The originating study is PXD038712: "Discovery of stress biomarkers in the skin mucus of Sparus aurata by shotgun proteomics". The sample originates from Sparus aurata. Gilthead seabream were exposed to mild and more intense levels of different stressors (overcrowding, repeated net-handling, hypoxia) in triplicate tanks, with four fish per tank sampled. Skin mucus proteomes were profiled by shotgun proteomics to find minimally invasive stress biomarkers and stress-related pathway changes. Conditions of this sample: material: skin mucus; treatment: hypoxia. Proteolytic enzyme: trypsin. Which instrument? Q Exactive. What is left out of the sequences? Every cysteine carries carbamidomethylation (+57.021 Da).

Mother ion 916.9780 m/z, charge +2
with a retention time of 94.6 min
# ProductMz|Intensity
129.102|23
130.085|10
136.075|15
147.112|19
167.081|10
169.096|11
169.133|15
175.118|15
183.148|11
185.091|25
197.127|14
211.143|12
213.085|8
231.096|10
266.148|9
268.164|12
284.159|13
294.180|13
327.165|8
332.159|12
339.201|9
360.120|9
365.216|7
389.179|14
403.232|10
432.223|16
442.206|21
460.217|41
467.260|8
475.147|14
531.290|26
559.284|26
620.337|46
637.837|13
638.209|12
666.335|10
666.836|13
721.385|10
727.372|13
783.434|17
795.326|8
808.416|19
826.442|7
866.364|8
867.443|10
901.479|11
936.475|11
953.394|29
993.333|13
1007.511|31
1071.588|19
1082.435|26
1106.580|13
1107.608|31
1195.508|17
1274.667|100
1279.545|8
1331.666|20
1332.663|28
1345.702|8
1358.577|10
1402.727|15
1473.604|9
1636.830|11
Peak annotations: 147.112 y_1 +K, 294.180 y_2 +F, 365.216 y_3 +A, 620.337 y_6 +PSA, 721.385 y_7 +T, 808.416 y_8 +S, 936.475 y_9 +Q, 1007.511 y_10 +A, 1106.580 y_11 +V, 1274.667 y_13 +PA, 637.837 y_13 2+, 1345.702 y_14 +A, 1402.727 y_15 +G, 1636.830 y_17 +SF, 867.443 y_18 2+ +P, 197.127 b_2 +VP, 284.159 b_3 +S, 559.284 b_6 +FGA, 727.372 b_8 +PA, 826.442 b_9 +V, 129.102 y_1-H2O, 130.085 y_1-NH3, 266.148 b_3-H2O, 169.133 a_2, 531.290 a_6, 167.081 PS-H2O internal, 169.096 AP internal, 185.091 PS internal, 268.164 PAV internal, 327.165 PSAA internal, 332.159 PSF internal, 339.201 APAV internal, 389.179 PSFG internal, 460.217 PSFGA internal, 467.260 PAVAQ internal
Peptide: VPSFGAPAVAQSTPSAAFK
Probability: 99%
Modified residues: none
Monoisotopic mass: 1831.9468 Da
Error: -2.9 ppm
Matched intensity: 60%
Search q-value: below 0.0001
Residues whose order the peaks leave open: P7-A8, P14-A16